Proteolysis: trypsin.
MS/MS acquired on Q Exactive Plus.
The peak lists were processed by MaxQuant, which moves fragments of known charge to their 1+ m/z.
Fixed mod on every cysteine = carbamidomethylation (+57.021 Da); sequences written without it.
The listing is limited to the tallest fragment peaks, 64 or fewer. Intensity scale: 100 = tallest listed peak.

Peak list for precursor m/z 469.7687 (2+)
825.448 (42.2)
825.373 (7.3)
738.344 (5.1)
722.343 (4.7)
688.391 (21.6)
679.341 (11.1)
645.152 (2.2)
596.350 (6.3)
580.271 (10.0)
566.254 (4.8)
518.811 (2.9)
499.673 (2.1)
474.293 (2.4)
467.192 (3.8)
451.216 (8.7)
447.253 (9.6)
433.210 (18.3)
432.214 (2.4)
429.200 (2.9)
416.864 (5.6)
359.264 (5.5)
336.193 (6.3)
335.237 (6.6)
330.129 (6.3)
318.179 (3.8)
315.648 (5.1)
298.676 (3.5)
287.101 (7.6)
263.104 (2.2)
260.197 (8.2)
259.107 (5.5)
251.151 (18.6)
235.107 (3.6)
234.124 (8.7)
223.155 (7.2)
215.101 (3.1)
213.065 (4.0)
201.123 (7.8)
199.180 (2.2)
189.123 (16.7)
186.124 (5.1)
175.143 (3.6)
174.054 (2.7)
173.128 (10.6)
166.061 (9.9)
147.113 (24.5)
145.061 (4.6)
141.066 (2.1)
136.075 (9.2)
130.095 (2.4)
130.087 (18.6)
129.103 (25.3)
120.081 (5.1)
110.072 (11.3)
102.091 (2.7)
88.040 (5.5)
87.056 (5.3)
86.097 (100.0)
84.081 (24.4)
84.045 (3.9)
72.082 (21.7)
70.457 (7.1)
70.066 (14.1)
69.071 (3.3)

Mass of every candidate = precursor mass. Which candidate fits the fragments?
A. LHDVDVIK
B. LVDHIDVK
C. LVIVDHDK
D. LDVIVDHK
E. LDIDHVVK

A
Looking at matched b and y ions, we get 9 for A, 3 for B, 2 for C, 2 for D and 2 for E.

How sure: 99%
Matched peaks: 147.113 = y1, 260.197 = y2, 359.264 = y3, 474.293 = y4, 688.391 = y6, 825.448 = y7, 251.151 = b2, 580.271 = b5, 679.341 = b6, 129.103 = y1-H2O, 130.087 = y1-NH3, 223.155 = a2, 215.101 = int DV, 330.129 = int DVD, 429.200 = int DVDV, 467.192 = int HDVD, 72.082 = immonium V, 84.081 = immonium K-NH3, 86.097 = immonium L/I, 88.040 = immonium D, 110.072 = immonium H